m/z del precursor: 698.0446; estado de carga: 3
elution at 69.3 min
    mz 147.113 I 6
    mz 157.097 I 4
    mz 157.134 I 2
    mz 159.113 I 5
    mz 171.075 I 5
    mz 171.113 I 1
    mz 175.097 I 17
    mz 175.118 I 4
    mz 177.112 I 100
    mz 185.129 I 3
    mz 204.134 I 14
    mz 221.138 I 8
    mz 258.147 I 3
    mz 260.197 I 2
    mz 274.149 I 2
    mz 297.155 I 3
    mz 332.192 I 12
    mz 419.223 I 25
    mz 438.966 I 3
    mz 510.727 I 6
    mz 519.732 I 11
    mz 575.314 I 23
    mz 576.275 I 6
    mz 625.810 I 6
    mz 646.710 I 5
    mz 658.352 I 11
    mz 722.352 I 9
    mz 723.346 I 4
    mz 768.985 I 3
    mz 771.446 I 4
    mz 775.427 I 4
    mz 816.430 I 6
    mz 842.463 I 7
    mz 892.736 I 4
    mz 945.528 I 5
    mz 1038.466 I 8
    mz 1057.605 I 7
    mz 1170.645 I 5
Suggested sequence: GVTSAFRPGVLTALM[Oxidation]GVSGAGK (confidence 90%)
Calculated mass: 2091.1147 Da
Error: -1.3 ppm
Bonds covered: 9 of 21
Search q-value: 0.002
Observed mass: 2091.112 Da
Fragment assignments:
- y1, 147.11
- b2, 157.10
- y2, 204.13
- b3, 258.15
- y4, 332.19
- y5, 419.22
- y7, 575.31
- y8-CH4SO, 658.35
- y8, 722.35
- b8, 816.43

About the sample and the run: Sample: Arabidopsis thaliana. Sample conditions: strain: Col-0; material: roots; treatment: naphthyl acetic acid; dose: 5 µM; time: 3 days after treatment (17 days growth); medium: 0.3x Murashige and Skoog, 1% sucrose, liquid; extract: anti-GFP co-immunoprecipitation of crosslinked microsomes. The sample was digested using trypsin. Spectra were acquired on Q Exactive.